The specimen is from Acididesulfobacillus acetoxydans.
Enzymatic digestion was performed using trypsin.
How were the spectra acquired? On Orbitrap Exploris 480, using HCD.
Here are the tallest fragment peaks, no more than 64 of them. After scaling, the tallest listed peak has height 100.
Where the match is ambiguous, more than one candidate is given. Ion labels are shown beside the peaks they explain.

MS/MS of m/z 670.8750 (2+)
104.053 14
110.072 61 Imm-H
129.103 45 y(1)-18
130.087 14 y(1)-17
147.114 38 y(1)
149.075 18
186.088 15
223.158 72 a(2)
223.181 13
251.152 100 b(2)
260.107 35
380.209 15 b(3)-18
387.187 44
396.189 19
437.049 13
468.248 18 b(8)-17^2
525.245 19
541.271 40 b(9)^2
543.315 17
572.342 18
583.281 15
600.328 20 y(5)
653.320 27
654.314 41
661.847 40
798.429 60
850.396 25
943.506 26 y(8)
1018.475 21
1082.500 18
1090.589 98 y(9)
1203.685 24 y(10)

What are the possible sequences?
{"HLFKQSPNELK": "99%"}